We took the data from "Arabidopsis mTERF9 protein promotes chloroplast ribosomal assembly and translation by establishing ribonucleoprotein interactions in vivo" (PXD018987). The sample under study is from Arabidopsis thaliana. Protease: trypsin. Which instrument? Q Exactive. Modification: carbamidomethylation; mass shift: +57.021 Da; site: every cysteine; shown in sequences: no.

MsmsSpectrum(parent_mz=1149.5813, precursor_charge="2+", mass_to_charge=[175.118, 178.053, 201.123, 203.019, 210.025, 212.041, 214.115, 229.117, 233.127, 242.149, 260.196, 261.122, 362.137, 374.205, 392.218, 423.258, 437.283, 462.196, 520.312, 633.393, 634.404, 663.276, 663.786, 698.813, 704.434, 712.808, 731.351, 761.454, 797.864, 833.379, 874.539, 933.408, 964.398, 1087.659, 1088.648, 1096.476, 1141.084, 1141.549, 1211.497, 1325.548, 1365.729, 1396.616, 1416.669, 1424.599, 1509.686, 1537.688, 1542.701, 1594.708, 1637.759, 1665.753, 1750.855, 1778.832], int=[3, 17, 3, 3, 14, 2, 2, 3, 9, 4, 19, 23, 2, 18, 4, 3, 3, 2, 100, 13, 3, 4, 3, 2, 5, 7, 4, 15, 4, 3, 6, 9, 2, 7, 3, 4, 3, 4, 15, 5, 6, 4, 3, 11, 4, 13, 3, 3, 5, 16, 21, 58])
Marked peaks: 260.196 y2 +LK, 423.258 y3 +Y, 520.312 y4 +P, 633.393 y5 +L, 704.434 y6 +A, 761.454 y7 +G, 874.539 y8 +I, 1087.659 y10 +NV, 1365.729 y12 +YD, 362.137 b3 +MTE, 731.351 b6 +VNR, 933.408 b8 +SD, 1096.476 b9 +Y, 1211.497 b10 +D, 1325.548 b11 +N, 663.276 b11^2+, 1424.599 b12 +V, 712.808 b12^2+, 1537.688 b13 +I, 1594.708 b14 +G, 797.864 b14^2+, 1665.753 b15 +A, 833.379 b15^2+, 1778.832 b16 +L, 1396.616 a12, 1637.759 a15, 201.123 internal EV-CO, 229.117 internal EV, 233.127 internal PY-CO, 242.149 internal IGA, 261.122 internal PY, 374.205 internal LPY
ID: MTEVNRSDYDNVIGALPYLK, firm, 99%
Precursor mass error: +5.2 ppm
Cleavages seen: 13 of 19
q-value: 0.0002
Order not fixed by the main ion series: M1-E3, V4-R6, S7-D8, L19-K20